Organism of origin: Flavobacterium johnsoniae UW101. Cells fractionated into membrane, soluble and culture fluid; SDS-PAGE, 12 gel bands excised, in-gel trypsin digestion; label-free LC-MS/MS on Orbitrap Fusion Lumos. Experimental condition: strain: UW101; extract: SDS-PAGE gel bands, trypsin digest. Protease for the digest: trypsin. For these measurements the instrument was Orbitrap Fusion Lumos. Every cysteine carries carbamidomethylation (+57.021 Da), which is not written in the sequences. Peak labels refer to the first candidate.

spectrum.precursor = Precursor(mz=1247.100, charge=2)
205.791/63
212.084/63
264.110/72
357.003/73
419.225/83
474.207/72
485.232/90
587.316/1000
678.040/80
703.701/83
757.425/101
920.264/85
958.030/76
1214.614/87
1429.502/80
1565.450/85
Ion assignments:
419.225 → y4
485.232 → b6
587.316 → y6
757.425 → y8
1214.614 → y12
Ranking: {"AAVDAGVGSVM(+15.99)ASFNEVDGIPATGNK": "about even"}
Observed mass: 2492.185 Da